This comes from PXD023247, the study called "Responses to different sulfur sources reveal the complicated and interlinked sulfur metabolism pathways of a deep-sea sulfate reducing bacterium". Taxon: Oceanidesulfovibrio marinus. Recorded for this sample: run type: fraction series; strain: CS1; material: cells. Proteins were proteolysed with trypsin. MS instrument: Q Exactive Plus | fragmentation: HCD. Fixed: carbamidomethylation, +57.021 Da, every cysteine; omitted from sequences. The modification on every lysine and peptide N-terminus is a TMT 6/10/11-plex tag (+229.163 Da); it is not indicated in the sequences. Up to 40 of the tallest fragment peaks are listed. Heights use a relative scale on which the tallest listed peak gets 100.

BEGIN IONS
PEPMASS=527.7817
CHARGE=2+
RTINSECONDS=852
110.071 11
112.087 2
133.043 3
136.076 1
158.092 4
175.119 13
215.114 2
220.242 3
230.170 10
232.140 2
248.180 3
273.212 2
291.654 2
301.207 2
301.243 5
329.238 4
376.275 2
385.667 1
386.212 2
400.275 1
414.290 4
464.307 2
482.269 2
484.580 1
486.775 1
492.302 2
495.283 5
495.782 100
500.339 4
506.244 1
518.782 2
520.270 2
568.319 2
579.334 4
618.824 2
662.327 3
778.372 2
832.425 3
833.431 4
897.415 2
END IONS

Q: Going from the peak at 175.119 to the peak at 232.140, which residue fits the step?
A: The two peaks differ by 57.021; this matches glycine (G), residue mass 57.021.

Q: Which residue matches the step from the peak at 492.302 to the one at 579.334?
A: With a residue mass of 87.032, serine (S) matches the gap of 87.032.

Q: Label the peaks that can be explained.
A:
m/z 112.087: R-NH3 immonium
m/z 136.076: Y immonium
m/z 158.092: y1-NH3
m/z 175.119: y1
m/z 215.114: y2-NH3
m/z 230.170: whole tag
m/z 232.140: y2
m/z 301.243: a1
m/z 329.238: b1
m/z 464.307: a2
m/z 492.302: b2
m/z 495.782: p-CH4SO²⁺
m/z 579.334: b3
m/z 662.327: y6-CH4SO

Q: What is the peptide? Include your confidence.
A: VYSPM[Oxidation]GR (confidence 0.99)